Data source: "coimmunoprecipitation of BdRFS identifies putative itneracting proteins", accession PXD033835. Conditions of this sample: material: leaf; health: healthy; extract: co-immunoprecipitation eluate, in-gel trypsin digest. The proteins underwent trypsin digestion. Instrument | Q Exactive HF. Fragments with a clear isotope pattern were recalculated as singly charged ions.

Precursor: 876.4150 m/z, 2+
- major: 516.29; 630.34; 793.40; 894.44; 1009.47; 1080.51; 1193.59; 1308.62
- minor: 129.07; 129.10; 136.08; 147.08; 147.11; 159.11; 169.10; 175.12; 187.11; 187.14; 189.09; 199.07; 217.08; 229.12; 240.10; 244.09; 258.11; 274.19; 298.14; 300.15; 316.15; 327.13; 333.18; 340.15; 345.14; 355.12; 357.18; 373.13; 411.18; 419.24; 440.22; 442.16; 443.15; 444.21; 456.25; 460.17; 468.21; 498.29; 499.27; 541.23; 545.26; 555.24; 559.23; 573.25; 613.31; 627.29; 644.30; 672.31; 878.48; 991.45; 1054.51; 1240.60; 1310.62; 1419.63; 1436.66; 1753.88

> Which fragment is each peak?
y1 at 175.12, y3 at 419.24, y4 at 516.29, y5 at 630.34, y6 at 793.40, y7 at 894.44, y8 at 1009.47, y9 at 1080.51, y10 at 1193.59, y11 at 1308.62, y12 at 1436.66, b2 at 187.11, b3 at 316.15, b4 at 444.21, b5 at 559.23, b6 at 672.31, y4-NH3 at 499.27, y5-NH3 at 613.31, y8-H2O at 991.45, b2-H2O at 169.10, b3-H2O at 298.14, b5-H2O at 541.23, a2 at 159.11, int(SE-CO) at 189.09, int(SE-H2O) at 199.07, int(SE) at 217.08, int(DL) at 229.12, int(EQ-H2O) at 240.10, int(QD) at 244.09, int(EQ) at 258.11, int(DLA) at 300.15, int(SEQ-H2O) at 327.13, int(SEQ) at 345.14, int(EQD-H2O) at 355.12, int(QDL) at 357.18, int(EQD) at 373.13, int(SEQD) at 460.17, imm. Y at 136.08

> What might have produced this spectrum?
VSEQDLADTYNPPFR
Assignment confidence: 99%
Other possibilities: n/a

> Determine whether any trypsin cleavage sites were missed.
The peptide contains none.

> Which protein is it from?
Fibronectin type III-like domain-containing protein (LOC100826449, I1IF60), residues 234 to 248.

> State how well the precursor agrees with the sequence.
Theory gives m/z 876.4154; the error is then -0.4 ppm.

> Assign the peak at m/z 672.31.
That peak, m/z 672.31, is b6: the first 6 residues (VSEQDL), charge 1+.